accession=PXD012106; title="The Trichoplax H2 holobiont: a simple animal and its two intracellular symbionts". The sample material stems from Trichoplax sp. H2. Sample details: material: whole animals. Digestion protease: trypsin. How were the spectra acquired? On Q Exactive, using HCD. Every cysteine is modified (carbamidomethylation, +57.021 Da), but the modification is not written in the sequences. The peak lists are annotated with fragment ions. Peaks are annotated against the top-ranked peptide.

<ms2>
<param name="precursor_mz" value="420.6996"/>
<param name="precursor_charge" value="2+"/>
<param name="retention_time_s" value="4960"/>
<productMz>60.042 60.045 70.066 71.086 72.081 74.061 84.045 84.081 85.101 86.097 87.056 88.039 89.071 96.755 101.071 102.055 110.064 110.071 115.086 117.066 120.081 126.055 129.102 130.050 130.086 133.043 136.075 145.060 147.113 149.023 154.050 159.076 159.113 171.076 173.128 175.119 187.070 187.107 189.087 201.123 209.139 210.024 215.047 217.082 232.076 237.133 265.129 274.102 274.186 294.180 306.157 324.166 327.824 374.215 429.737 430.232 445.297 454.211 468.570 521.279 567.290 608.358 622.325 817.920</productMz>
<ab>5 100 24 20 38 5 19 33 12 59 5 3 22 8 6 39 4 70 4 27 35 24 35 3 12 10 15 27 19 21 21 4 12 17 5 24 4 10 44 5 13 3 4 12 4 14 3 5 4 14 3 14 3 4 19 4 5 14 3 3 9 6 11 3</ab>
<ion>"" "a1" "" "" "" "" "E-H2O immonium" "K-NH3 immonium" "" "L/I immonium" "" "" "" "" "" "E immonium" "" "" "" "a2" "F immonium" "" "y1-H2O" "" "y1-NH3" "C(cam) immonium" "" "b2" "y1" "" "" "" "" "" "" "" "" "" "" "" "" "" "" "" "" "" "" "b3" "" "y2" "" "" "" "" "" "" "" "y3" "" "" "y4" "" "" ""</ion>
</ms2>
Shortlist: {"SGELCFK": "very strong"}
Modified residues: only the fixed ones; Matched intensity: 44%; Backbone bonds with an ion: 5 of 6